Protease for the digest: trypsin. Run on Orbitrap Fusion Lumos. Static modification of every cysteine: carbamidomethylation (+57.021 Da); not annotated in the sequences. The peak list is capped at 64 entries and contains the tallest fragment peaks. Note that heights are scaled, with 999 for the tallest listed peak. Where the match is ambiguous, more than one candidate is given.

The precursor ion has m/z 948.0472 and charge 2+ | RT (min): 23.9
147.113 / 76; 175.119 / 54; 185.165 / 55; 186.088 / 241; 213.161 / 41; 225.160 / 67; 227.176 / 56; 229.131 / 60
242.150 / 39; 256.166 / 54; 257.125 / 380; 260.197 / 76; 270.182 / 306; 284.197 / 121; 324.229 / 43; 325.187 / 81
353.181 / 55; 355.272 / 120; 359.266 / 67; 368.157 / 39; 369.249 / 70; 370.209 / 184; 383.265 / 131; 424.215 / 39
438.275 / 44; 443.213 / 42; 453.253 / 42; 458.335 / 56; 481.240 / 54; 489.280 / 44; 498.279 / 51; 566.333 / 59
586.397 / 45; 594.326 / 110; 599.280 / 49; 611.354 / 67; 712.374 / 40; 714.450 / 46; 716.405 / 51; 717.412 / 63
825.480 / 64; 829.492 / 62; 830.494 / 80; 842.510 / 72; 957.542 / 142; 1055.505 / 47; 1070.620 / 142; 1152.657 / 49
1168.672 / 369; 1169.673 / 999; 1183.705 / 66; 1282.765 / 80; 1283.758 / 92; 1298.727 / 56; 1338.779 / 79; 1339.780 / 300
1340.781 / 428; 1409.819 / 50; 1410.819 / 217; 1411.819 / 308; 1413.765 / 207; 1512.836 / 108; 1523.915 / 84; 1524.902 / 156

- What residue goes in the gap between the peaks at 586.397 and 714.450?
  The spacing comes out at 128.053. That corresponds to glutamine (Q), residue mass 128.059.

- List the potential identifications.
  - VGLLVDDLLDQQQVVIK	very high, 99%

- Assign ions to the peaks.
  y1: 147.113
y2: 260.197
y3: 359.266
y4: 458.335
y5: 586.397
y6: 714.450
y7: 842.510
y8: 957.542
y9: 1070.620
y10: 1183.705
y11: 1298.727
y12: 1413.765
y13: 1512.836
b3: 270.182
b4: 383.265
b8: 825.480
a4: 355.272
internal GLL: 284.197
internal LVDD: 443.213
Likely also present: NAALLAGLPIEIGAVTVNR [z=2] - y1 175.119, b2 186.088, b3 257.125, b4 370.209, y4 489.280, b7 611.354, y7 716.405, y8 829.492, y11 1168.672, y13 1338.779, y14 1409.819